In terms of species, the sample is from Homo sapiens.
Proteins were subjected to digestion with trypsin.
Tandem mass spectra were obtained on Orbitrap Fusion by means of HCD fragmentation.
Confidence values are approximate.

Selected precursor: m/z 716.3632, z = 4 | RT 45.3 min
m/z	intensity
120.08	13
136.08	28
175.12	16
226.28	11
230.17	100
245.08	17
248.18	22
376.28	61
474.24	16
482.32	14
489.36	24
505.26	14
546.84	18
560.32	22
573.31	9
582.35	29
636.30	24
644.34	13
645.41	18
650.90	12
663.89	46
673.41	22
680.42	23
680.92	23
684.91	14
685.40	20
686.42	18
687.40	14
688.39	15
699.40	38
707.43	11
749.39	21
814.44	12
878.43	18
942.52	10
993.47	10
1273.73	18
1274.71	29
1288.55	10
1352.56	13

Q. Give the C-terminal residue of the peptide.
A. Lysine, K.

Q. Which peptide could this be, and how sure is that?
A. (tmt)-M(ox)QMLEDEDDLAYAETEK(tmt)K(tmt) (confidence 90%) or (tmt)-MQM(ox)LEDEDDLAYAETEK(tmt)K(tmt) (confidence 5%)
Localization is not certain.

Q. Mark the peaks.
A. 376.28 y(1) | 482.32 y(4)++ | 546.84 y(5)++ | 582.35 y(6)++ | 663.89 y(7)++ | 699.40 y(8)++ | 505.26 b(2) | 636.30 b(3) | 749.39 b(4) | 878.43 b(5) | 993.47 b(6) | 1352.56 b(9) | 814.44 b(5)-CH4SO | 1288.55 b(9)-CH4SO | 136.08 imm(Y) | 230.17 cleaved tag